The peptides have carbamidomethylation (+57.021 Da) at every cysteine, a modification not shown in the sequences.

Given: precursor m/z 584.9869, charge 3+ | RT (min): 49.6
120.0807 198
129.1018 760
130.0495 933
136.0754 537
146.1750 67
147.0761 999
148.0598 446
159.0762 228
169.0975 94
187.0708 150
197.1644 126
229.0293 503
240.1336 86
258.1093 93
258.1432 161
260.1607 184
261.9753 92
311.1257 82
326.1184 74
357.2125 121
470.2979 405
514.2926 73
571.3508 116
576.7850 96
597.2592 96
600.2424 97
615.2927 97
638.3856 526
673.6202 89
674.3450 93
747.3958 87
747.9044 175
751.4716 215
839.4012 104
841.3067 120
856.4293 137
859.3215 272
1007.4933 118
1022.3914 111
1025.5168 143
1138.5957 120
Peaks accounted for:
- y1 +Q, 147.0761
- y2 +I, 260.1607
- b2 +KE, 258.1432
- b3 +V, 357.2125
- b4 +L, 470.2979
- b6 +PA, 638.3856
- b7 +L, 751.4716
- b13(2+), 747.3958
- y1-17, 130.0495
- y7-17, 856.4293
- b2-18, 240.1336
- PA internal, 169.0975
- EQ internal, 258.1093
First choice: KEVLPALENNKEQIQ 99%
Chemical formula: C76H129N21O26
Monoisotopic mass: 1751.9418 Da
Explained intensity: 44%
Cleavages seen: 7 of 14
Protein's organism: Homo sapiens

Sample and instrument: Derived from Homo sapiens. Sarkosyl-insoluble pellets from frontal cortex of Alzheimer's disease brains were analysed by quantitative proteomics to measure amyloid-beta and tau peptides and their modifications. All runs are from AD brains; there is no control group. Sample conditions: material: frontal cortex; clinical group: Alzheimer's disease. Digestion protease: Lys-N. The instrument in this experiment was Orbitrap Eclipse; ions were fragmented by HCD.